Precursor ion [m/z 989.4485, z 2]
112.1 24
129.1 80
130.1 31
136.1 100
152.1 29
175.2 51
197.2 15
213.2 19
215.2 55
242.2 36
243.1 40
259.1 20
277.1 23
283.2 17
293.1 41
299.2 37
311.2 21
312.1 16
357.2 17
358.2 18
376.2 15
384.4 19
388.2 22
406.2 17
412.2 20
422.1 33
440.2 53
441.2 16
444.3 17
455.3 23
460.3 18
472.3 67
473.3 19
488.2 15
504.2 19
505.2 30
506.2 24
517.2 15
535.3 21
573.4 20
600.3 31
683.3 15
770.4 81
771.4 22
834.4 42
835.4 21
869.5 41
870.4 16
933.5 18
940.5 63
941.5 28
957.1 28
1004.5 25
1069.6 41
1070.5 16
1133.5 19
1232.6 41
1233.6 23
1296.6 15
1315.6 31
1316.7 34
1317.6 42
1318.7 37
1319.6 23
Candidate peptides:
1. EIYEM(ox)YEAVSM(ox)QPSLR [99%]
Modified residues: oxidation on M5 and oxidation on M11
Formula: C85H132N20O30S2
Monoisotopic mass: 1976.8860 Da
Precursor error: -1.8 ppm
Explained intensity: 33%
Bond coverage: 11 of 15
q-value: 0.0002
Taxon: Escherichia coli
Precursor neutral mass: 1976.882 Da
Stretches of unproven order: E1-I2, S10-M11, P13-L15
Peak assignments:
112.1 24 none
129.1 80 none
130.1 31 none
136.1 100 imm Y
152.1 29 none
175.2 51 y1
197.2 15 none
213.2 19 none
215.2 55 a2
242.2 36 none
243.1 40 b2
259.1 20 none
277.1 23 none
283.2 17 none
293.1 41 none
299.2 37 none
311.2 21 none
312.1 16 none
357.2 17 y3-H2O
358.2 18 y3-NH3
376.2 15 none
384.4 19 none
388.2 22 b3-H2O
406.2 17 b3
412.2 20 none
422.1 33 none
440.2 53 none
441.2 16 none
444.3 17 none
455.3 23 y4-NH3
460.3 18 none
472.3 67 y4
473.3 19 y4 iso1
488.2 15 none
504.2 19 none
505.2 30 none
506.2 24 none
517.2 15 b4-H2O
535.3 21 b4
573.4 20 none
600.3 31 y5
683.3 15 none
770.4 81 none
771.4 22 none
834.4 42 y7
835.4 21 y7 iso1
869.5 41 none
870.4 16 none
933.5 18 y8
940.5 63 none
941.5 28 none
957.1 28 none
1004.5 25 y9
1069.6 41 none
1070.5 16 none
1133.5 19 y10
1232.6 41 none
1233.6 23 none
1296.6 15 y11
1315.6 31 none
1316.7 34 none
1317.6 42 none
1318.7 37 none
1319.6 23 none

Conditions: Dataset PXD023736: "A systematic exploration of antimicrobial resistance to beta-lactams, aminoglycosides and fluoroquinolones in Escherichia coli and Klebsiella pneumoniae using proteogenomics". Taxon: Escherichia coli. Sample conditions: material: cell pellet; medium: Mueller-Hinton II broth; time: overnight culture. Digested with trypsin. Instrument and fragmentation method: Orbitrap Fusion Lumos, HCD. MS2 resolution: low (0.5 m/z tolerance).